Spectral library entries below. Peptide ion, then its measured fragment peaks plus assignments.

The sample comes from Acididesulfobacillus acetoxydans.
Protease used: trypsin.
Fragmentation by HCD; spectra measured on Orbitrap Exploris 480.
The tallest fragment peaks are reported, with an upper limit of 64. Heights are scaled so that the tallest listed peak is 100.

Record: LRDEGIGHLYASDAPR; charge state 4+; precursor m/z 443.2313
892.458 (7) y(8)
878.454 (19) b(8)
874.432 (8)
851.431 (7)
745.380 (11)
741.389 (27) b(7)
738.344 (6)
714.858 (14) b(13)^2 M+1
714.356 (11) b(13)^2
705.350 (9) b(13)-H2O^2
702.407 (5)
701.425 (13)
684.365 (6) b(6)
647.830 (18) b(12)-H2O^2
633.343 (6)
613.319 (22) b(11)^2
608.313 (57)
600.317 (6) y(11)^2
593.813 (7)
577.804 (30) b(10)^2
571.285 (22) b(5)
568.805 (6) b(10)-H2O^2
565.812 (5)
564.305 (6)
563.811 (16)
555.304 (5)
551.770 (46)
545.272 (22) y(5)
534.766 (7) y(10)-H2O^2
527.259 (5) y(5)-H2O
514.271 (9) b(4)
501.776 (25)
496.271 (71) b(9)^2
494.257 (15)
487.264 (6) b(9)-H2O^2
482.275 (23)
469.776 (7)
458.239 (41) y(4)
439.730 (100) b(8)^2
437.716 (6)
425.732 (32)
373.190 (9)
365.195 (24) GIGH internal
343.211 (56) y(3)
338.186 (5)
328.694 (5)
308.174 (10) IGH internal
272.209 (6)
272.173 (75) y(2)
255.144 (18) y(2)-NH3
228.136 (12) GIG internal
227.176 (5)
199.181 (17)
195.089 (12) GH internal
185.130 (8)
175.120 (36) y(1)
157.134 (10)
147.113 (5)
136.591 (9) y(2)^2
136.076 (28) Y immonium
129.103 (21)
120.081 (30)
110.072 (36) H immonium
102.056 (7) E immonium
Chance of being right: 99%

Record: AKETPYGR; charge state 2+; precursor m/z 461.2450
850.438 (2) y(7)
722.490 (2)
722.351 (100) y(6)
704.340 (17) y(6)-H2O
678.328 (3)
593.307 (43) y(5)
575.293 (1) y(5)-H2O
549.280 (6)
492.259 (42) y(4)
475.234 (4) y(4)-NH3
474.244 (1)
452.240 (8) parent-H2O^2
443.727 (2)
432.228 (1)
430.717 (1)
430.231 (5) b(4)
425.727 (16) y(7)^2
417.215 (4) y(7)-NH3^2
416.722 (4) y(7)-H2O^2
412.222 (1) b(4)-H2O
395.203 (2) y(3)
387.189 (6)
369.178 (1)
359.195 (1) KET internal
329.184 (9) b(3)
311.173 (4) b(3)-H2O
286.142 (5)
268.130 (1)
258.145 (1) KE internal
257.113 (1)
246.632 (2) y(4)^2
240.135 (3) KE-H2O internal
233.130 (1)
232.141 (1) y(2)
213.125 (1)
200.141 (21) b(2)
195.114 (1)
183.114 (4) b(2)-NH3
175.120 (3) y(1)
155.119 (2)
139.088 (1)
129.103 (100)
Chance of being right: 99%

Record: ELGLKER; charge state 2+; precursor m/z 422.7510
741.401 (51)
731.393 (7)
715.446 (3) y(6)
677.400 (15)
675.326 (3)
660.336 (5)
632.348 (43)
618.321 (4)
602.366 (92) y(5)
585.345 (6) y(5)-NH3
568.350 (15)
561.265 (3)
545.343 (12) y(4)
502.765 (6)
500.250 (5)
498.239 (4)
489.214 (5)
485.311 (7)
468.285 (4)
432.259 (42) y(3)
415.234 (4) y(3)-NH3
413.745 (100) parent-H2O^2
413.672 (3)
405.231 (5)
404.741 (6)
391.236 (3)
389.187 (18)
374.210 (7)
367.236 (5)
366.213 (8)
358.229 (26) y(6)^2
357.251 (3)
345.227 (4)
339.205 (3)
334.212 (3)
304.163 (15) y(2)
301.687 (27) y(5)^2
300.157 (4) b(3)
276.170 (4)
276.104 (17)
273.176 (5) y(4)^2
244.167 (40)
243.135 (5) b(2)
226.156 (7)
225.125 (12) b(2)-H2O
216.633 (3)
215.140 (51) a(2)
215.114 (3)
214.120 (8)
197.129 (23)
186.125 (50)
185.130 (3)
175.120 (19) y(1)
169.098 (7)
157.134 (5)
147.114 (11)
143.119 (7)
141.103 (5)
130.087 (3)
129.103 (34)
129.067 (4)
127.087 (3)
102.056 (6) a(1)
101.072 (3)
Chance of being right: 99%